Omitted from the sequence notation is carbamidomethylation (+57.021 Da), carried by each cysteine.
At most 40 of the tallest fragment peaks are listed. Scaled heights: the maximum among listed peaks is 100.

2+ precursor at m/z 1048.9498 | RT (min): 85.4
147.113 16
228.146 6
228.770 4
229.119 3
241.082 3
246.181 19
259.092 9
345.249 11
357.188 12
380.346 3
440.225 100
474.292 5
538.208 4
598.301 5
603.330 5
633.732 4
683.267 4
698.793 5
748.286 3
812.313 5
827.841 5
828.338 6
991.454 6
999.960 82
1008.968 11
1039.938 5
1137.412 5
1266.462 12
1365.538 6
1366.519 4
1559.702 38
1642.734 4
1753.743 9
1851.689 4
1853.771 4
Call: RAET[Phospho]PEEEDEVEEEVVK [99%]
Mods: phosphorylation on T4; Share of listed intensity explained: 90%; Cleavages seen: 11 of 16; Protein: Chromo domain-containing protein (cec-5, Q19973); Taxon: Caenorhabditis elegans; Order not fixed by the main ion series: R1-A2, P5-D9
Fragment matches:
ion	m/z
y1	147.11
y2	246.18
y3	345.25
y4	474.29
y5	603.33
y13	1559.70
b2	228.15
b3	357.19
b4	538.21
b9	1137.41
b10	1266.46
b10 2+	633.73
b11	1365.54
b11 2+	683.27
b13 2+	812.31
b15	1851.69
y14-H3PO4	1642.73
b4-H3PO4	440.23
b12-H3PO4 2+	698.79
b14-H3PO4 2+	827.84
b15-H3PO4	1753.74
precursor-H3PO4 2+	999.96
precursor-H2O 2+	1039.94
internal-EV	229.12
internal-EE-H2O	241.08
internal-EE	259.09
b14-H3PO4 2+ 13C	828.34

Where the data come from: The material is from Caenorhabditis elegans. Recorded for this sample: material: whole animals, neuronal proteins labelled by TurboID; genotype: pan-neuronal pkc-1(A160E) gain of function; pan-neuronal TurboID; time: young adult; extract: streptavidin-enriched proteins, phosphopeptides. Proteins were subjected to digestion with trypsin. Instrument used: Q Exactive HF. Fragmentation used: HCD.